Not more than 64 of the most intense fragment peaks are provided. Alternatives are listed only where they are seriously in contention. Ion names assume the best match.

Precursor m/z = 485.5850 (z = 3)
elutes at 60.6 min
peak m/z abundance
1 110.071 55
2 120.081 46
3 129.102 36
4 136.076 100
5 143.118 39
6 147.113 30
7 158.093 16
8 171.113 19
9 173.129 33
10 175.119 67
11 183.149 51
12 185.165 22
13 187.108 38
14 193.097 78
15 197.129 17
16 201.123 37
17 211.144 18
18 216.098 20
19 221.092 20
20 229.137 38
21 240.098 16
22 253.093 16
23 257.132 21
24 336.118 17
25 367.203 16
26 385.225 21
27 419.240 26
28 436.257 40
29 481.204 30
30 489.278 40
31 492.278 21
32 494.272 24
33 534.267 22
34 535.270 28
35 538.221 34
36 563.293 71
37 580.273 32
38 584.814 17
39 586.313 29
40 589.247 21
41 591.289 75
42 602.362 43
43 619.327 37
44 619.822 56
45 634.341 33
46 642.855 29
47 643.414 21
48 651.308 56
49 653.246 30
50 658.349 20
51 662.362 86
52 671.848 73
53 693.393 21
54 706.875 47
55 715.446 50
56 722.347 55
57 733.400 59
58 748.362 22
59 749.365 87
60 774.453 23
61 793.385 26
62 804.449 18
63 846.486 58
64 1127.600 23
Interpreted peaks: Y immonium at 136.076 | y6 at 662.362 | y5 at 563.293 | y1 at 175.119 | y7 at 733.400 | b6 at 651.308 | b7 at 722.347 | H immonium at 110.071 | a2 at 201.123 | b5 at 580.273 | b4 at 481.204 | b8 at 793.385 | y3-H2O at 419.240 | y4 at 494.272 | y7++ at 367.203 | y1-NH3 at 158.093
Ranked matches:
1. LDHDVAAAVS(-h2o)GVYR: fairly confident
Modifications: dehydration on S10
Cleavages seen: 8 of 13
Stretches of unproven order: L1-D4, G11-Y13

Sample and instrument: The sample was taken from Mus musculus. Proteins were proteolysed with trypsin. Spectra were acquired by HCD fragmentation; the instrument was Orbitrap Fusion Lumos.